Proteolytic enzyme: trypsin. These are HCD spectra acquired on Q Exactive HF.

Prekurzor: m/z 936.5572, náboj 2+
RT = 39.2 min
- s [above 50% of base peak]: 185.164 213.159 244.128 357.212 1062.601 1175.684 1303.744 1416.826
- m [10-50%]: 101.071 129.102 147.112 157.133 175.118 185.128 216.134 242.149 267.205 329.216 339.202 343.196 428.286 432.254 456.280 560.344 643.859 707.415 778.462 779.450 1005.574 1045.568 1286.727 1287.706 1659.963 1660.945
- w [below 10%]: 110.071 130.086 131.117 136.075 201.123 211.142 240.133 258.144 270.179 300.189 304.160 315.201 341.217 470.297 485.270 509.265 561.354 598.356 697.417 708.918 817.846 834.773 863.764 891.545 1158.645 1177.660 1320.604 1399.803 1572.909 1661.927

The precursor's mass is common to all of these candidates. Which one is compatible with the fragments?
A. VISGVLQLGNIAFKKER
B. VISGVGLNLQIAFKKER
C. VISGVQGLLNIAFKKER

A = VISGVLQLGNIAFKKER. Matched b and y ions by option: 20 for A, 15 for B and 16 for C.

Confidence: almost certain
Labelled peaks:
101.071 Q immonium
157.133 internal IA-CO
175.118 y1
185.128 internal IA
185.164 a2
201.123 internal IS
213.159 b2
240.133 internal KE-H2O
242.149 internal LQ
244.128 internal SGV
258.144 internal KE
270.179 internal GVL
300.189 b3
304.160 y2
329.216 a4
339.202 b4-H2O
341.217 internal VLQ
357.212 b4
428.286 a5
432.254 y3
456.280 b5
560.344 y4
643.859 y11-NH3++
697.417 b7
707.415 y5
708.918 y12++
778.462 y6
891.545 y7
1005.574 y8
1045.568 y9-NH3
1062.601 y9
1158.645 y10-NH3
1175.684 y10
1286.727 y11-NH3
1303.744 y11
1399.803 y12-NH3
1416.826 y12
1572.909 y14
1659.963 y15